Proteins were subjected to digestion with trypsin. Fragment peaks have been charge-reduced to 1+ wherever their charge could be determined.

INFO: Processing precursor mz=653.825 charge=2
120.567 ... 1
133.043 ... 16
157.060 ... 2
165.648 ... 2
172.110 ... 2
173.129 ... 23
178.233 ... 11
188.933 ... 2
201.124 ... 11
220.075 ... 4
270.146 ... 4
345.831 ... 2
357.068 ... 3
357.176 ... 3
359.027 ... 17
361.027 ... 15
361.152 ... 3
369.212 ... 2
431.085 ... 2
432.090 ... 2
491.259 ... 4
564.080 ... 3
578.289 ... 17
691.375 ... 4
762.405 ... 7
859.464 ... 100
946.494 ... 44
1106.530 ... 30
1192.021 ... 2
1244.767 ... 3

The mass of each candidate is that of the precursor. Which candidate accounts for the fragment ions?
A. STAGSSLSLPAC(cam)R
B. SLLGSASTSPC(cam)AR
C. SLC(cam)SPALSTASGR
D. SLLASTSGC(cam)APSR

C. Counting the matched b and y ions gives 0 for A, 2 for B, 9 for C and 2 for D.

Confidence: 0.99
Peaks accounted for:
immonium C(cam): 133.043
a_2: 173.129
b_2: 201.124
b_3: 361.152
internal-SPAL: 369.212
y_5: 491.259
y_6: 578.289
y_7: 691.375
y_8: 762.405
y_9: 859.464
y_10: 946.494
y_11: 1106.530